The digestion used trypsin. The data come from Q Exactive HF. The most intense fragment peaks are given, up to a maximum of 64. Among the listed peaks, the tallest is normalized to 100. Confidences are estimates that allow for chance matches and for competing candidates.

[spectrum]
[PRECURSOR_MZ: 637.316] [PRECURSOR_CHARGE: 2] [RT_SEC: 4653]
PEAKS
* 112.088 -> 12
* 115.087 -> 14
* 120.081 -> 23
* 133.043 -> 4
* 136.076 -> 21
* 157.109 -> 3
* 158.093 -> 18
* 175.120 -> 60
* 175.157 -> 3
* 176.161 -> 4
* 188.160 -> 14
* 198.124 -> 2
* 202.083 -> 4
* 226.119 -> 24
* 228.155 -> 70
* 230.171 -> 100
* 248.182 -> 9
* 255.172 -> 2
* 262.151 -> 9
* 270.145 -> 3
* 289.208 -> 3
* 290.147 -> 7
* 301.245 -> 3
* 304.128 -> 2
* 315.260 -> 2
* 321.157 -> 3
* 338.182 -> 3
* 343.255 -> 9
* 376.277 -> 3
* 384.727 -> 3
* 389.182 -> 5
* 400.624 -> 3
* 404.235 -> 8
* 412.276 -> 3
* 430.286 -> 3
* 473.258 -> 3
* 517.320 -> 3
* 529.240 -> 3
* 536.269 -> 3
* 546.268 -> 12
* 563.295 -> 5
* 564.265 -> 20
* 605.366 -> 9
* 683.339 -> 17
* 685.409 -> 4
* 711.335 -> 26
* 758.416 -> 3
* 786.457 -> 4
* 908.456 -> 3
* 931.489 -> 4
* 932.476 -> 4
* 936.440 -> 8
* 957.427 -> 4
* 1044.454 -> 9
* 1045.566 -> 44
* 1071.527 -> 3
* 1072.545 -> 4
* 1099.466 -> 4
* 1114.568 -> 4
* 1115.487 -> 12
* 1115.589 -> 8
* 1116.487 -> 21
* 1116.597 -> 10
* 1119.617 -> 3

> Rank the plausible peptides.
(+229.16)-SSC(+57.02)FPQYR (confidence 99%)

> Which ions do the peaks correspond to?
175.12 y1, 338.18 y2, 563.30 y4, 957.43 y7, 404.24 b2, 564.27 b3, 711.34 b4, 936.44 b6, 157.11 y1-H2O, 158.09 y1-NH3, 321.16 y2-NH3, 546.27 y4-NH3, 289.21 a1, 536.27 a3, 683.34 a4, 908.46 a6, 389.18 internal-PQY, 112.09 immonium R-NH3, 120.08 immonium F, 133.04 immonium C(cam), 136.08 immonium Y, 230.17 cleaved tag